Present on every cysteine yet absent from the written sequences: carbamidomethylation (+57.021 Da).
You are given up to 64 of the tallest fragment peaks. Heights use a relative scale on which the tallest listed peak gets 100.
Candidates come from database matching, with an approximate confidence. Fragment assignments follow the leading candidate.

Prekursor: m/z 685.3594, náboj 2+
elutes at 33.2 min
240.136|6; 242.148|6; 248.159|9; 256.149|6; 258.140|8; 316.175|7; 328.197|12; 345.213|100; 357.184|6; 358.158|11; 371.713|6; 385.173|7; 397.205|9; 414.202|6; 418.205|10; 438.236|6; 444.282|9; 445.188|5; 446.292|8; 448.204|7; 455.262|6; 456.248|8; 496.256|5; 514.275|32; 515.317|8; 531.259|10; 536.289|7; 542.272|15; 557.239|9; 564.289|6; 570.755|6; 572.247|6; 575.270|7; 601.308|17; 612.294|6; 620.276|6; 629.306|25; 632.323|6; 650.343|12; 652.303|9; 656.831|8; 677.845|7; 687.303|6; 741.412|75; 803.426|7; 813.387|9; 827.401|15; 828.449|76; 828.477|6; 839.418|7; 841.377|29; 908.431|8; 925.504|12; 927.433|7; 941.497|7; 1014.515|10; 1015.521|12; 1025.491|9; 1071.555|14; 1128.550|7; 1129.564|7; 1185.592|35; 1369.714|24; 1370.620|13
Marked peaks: y2 +TK (248.159), y3 +P (345.213), y4 +V (444.282), y5 +A (515.317), y7 +PE (741.412), y8 +S (828.449), y9 +W (1014.515), y10 +G (1071.555), y11 +G (1128.550), y12 +G (1185.592), b3 +ALG (242.148), b6 +GGW (542.272), b7 +S (629.306), b11 (1025.491), b10-H2O (908.431), a6 (514.275), a7 (601.308), precursor (1369.714), internal-SPEA (385.173), internal-PEAV (397.205), y9 iso1 (1015.521)
Sequence: ALGGGWSPEAVPTK
Confidence in the match: near certain
Alternatives: none
Modified residues: none
Elemental formula: C62H96N16O19
Calculated monoisotopic mass: 1368.7038 Da
Precursor error: +0.4 ppm
Share of listed intensity explained: 59%
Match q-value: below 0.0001
From protein: Outer membrane protein oprM (CCNA_03299, A0A0H3CB93)
Neutral mass: 1368.704 Da

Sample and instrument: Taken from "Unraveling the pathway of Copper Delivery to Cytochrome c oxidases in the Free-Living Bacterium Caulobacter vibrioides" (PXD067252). The sample analysed here came from Caulobacter vibrioides NA1000. The sample: strain: NA1000; material: whole cells. Proteins were digested with trypsin. Mass spectrometer used: timsTOF Pro.